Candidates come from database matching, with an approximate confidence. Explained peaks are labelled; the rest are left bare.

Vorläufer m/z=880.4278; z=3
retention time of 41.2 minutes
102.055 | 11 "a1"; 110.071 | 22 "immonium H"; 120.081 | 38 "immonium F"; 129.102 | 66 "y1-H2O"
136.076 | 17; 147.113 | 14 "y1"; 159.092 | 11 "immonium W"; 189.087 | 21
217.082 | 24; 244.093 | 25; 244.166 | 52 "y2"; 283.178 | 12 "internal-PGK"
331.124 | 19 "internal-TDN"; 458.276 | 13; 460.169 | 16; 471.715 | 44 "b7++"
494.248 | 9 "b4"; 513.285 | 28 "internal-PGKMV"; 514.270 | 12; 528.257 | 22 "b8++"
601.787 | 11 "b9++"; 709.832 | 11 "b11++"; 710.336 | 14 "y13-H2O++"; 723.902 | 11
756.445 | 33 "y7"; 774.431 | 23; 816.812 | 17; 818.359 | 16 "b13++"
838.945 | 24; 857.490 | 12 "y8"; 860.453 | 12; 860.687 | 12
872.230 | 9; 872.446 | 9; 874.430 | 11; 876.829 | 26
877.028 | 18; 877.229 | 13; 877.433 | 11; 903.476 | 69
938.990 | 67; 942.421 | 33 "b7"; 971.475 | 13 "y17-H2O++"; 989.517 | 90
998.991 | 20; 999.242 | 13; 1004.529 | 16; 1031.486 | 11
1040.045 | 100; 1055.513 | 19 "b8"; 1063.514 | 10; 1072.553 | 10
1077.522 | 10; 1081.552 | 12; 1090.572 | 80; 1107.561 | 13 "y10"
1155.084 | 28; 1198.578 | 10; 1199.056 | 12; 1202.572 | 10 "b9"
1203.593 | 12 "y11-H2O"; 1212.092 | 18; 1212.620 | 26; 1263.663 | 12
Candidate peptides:
1. EARHWFDIFTDNCFTPGKMVPK: firm
Mods: none; Elemental formula: C121H175N31O32S2; Calculated monoisotopic mass: 2638.2461 Da; Mass error: +5.9 ppm; Explained intensity: 37%; Bond coverage: 11 of 21; Stretches of unproven order: E1-H4, W5-D7, T10-D11, P16-V20

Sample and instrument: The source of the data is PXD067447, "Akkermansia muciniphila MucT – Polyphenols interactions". Sample origin: Akkermansia muciniphila ATCC BAA-835. Experimental condition: strain: MucT (ATCC BAA-835); material: cells; medium: basal medium; treatment: vehicle control; time: 12 h. Proteolytic enzyme: trypsin. Which instrument and fragmentation? Orbitrap Exploris 480 and HCD.